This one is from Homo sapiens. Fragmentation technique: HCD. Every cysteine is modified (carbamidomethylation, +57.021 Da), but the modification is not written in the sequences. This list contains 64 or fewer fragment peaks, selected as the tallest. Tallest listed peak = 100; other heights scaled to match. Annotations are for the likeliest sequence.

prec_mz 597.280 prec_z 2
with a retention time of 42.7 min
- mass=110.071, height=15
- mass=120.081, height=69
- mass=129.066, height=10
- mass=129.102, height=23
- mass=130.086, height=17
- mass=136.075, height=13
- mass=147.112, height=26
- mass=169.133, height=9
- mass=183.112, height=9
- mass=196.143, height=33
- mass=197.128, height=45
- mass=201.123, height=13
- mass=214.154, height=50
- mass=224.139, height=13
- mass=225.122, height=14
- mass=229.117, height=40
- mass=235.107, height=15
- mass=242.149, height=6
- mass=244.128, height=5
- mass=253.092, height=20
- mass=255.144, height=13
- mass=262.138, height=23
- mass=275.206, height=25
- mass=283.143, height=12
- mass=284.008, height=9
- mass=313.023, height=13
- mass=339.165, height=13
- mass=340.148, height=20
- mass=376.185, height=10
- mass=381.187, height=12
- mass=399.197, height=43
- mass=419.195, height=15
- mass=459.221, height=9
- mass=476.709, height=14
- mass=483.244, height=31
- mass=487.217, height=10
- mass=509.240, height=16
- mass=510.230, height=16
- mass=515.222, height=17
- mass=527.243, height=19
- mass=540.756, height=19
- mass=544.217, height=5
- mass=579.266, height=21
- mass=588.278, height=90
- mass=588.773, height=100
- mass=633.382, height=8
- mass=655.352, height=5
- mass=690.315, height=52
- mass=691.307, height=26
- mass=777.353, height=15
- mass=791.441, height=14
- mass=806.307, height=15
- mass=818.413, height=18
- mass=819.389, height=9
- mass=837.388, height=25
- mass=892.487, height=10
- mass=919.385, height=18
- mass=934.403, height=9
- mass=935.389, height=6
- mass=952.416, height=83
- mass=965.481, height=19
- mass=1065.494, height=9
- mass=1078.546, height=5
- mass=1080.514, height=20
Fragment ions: immonium H = 110.071 | immonium F = 120.081 | y1-H2O = 129.102 | y1-NH3 = 130.086 | immonium Y = 136.075 | y1 = 147.112 | int ID-CO = 201.123 | a2 = 214.154 | b2-H2O = 224.139 | b2-NH3 = 225.122 | int ID = 229.117 | b2 = 242.149 | y2-H2O = 244.128 | int HD = 253.092 | y2 = 262.138 | b3-H2O = 339.165 | b3-NH3 = 340.148 | int IDF = 376.185 | y3-H2O = 381.187 | y3 = 399.197 | y6++ = 419.195 | y7++ = 476.709 | b4-NH3 = 487.217 | y4-H2O = 509.240 | y4-NH3 = 510.230 | b8-H2O++ = 515.222 | int YQHD = 544.217 | p-H2O++ = 588.278 | p-NH3++ = 588.773 | y5 = 690.315 | b6-H2O = 777.353 | y6 = 837.388 | y7-H2O = 934.403 | y7-NH3 = 935.389 | y7 = 952.416 | y8 = 1065.494
Interpretation: QIDFYQHDK [99%]
Elemental formula: C54H76N14O17 | Backbone bonds with an ion: 7 of 8 | Protein match: Glucocorticoid modulatory element-binding protein 1 (GMEB1, Q9Y692) | Location: 164-172 | Protein's organism: Homo sapiens | Neutral mass: 1192.545 Da